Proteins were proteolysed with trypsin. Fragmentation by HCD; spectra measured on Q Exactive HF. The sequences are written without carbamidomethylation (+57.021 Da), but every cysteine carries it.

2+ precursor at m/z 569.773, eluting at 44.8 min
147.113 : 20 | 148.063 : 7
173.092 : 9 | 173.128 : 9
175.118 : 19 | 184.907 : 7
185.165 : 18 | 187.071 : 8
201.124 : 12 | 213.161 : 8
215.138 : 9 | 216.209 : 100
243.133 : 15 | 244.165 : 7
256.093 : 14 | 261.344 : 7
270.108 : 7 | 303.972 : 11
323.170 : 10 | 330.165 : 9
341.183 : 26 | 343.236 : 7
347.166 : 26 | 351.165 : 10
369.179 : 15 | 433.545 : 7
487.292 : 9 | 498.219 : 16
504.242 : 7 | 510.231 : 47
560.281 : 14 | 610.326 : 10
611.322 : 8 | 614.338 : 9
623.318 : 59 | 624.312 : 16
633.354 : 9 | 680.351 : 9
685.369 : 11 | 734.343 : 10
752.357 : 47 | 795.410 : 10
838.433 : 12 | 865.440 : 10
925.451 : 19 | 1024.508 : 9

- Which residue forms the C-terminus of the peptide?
  Arginine [R].

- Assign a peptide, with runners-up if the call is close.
  EGSLELYGDR 99%

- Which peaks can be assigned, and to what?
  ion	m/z
y1	175.118
b2	187.071
b3-H2O	256.093
int. SLE	330.165
y3	347.166
b4-H2O	369.179
b5-H2O	498.219
y4	510.231
y5	623.318
y6-H2O	734.343
y6	752.357
y7	865.440

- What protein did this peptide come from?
  Protein OSCP1 (OSCP1, Q29S00), residues 233 to 242.

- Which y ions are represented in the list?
  y1, y3, y4, y5, y6 and y7.

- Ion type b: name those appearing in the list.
  b2.

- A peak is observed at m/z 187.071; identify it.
  You are looking at b2 at m/z 187.071, which corresponds to the first 2 residues (EG), charge 1+.